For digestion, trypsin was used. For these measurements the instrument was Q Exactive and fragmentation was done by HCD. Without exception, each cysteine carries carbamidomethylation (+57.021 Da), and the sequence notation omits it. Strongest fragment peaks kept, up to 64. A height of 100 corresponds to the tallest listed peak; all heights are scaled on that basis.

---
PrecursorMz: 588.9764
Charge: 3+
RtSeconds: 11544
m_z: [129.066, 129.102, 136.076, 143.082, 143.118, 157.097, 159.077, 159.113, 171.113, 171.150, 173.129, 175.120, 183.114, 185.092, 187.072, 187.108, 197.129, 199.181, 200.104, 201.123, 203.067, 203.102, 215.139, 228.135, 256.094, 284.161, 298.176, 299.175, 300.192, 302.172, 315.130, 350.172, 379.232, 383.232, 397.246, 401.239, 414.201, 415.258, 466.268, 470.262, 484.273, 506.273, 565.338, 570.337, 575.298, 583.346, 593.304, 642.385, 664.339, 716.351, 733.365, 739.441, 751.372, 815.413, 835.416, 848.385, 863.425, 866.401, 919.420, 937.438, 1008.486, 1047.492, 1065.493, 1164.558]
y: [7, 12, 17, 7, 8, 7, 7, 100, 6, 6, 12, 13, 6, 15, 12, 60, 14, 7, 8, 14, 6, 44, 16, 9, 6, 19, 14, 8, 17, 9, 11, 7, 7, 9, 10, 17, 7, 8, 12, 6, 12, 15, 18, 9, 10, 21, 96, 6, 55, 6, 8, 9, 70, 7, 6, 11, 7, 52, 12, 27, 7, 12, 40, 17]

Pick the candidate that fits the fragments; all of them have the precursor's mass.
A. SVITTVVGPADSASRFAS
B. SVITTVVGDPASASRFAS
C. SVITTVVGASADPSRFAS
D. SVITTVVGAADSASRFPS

SVITTVVGAADSASRFPS, labeled D. b and y ions that find a matching peak: 7 for A, 7 for B, 9 for C and 14 for D.

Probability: 0.99
Peak annotations:
- internal GA, 129.066
- internal VG-CO, 129.102
- internal AA, 143.082
- internal VG, 157.097
- internal SA, 159.077
- a2, 159.113
- internal TV-CO, 173.129
- internal TV-H2O, 183.114
- y2-H2O, 185.092
- internal AD, 187.072
- b2, 187.108
- internal IT-H2O, 197.129
- internal GAA, 200.104
- internal TV, 201.123
- internal DS, 203.067
- y2, 203.102
- internal IT, 215.139
- internal VGA, 228.135
- internal TTV-H2O, 284.161
- b3, 300.192
- internal TTV, 302.172
- internal GAAD, 315.130
- y3, 350.172
- b4-H2O, 383.232
- b4, 401.239
- internal VITT, 415.258
- b5-H2O, 484.273
- y4, 506.273
- y5-H2O, 575.298
- b6-H2O, 583.346
- y5, 593.304
- y6, 664.339
- y15^2, 733.365
- b8-H2O, 739.441
- y7, 751.372
- y8-H2O, 848.385
- y8, 866.401
- y9-H2O, 919.420
- y9, 937.438
- y11-H2O, 1047.492
- y11, 1065.493
- y12, 1164.558